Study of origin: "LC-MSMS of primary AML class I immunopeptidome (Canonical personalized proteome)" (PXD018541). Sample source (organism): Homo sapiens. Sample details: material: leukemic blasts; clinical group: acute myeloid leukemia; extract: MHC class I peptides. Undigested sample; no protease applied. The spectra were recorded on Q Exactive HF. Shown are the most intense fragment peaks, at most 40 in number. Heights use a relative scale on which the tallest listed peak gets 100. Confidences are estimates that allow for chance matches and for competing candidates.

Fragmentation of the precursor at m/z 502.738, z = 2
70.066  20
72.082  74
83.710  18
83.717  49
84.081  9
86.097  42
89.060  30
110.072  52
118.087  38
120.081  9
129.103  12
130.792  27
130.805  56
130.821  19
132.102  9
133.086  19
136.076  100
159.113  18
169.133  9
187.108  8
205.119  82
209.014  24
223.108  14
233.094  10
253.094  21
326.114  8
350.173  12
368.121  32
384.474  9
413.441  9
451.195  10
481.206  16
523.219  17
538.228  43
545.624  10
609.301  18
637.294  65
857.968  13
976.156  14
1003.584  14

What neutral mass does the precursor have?
With 1.00728 as the proton mass, (m/z − 1.00728) × 2 = 1003.461 Da.

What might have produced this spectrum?
DHDIGVYSV
Match probability: 0.99

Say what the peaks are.
118.087 is y1 | 205.119 is y2 | 253.094 is b2 | 368.121 is b3 | 481.206 is b4 | 538.228 is b5 | 637.294 is b6 | 187.108 is y2-H2O | 350.173 is y3-H2O | 609.301 is a6 | 72.082 is imm(V) | 86.097 is imm(L/I) | 110.072 is imm(H) | 136.076 is imm(Y)

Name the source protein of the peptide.
Immunoglobulin iota chain (VPREB1, P12018), residues 46 to 54.

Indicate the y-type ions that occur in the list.
y1 and y2.

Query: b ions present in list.
b2, b3, b4, b5 and b6.

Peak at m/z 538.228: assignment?
Ion b5 is the peak at m/z 538.228: the first 5 residues (DHDIG), charge 1+.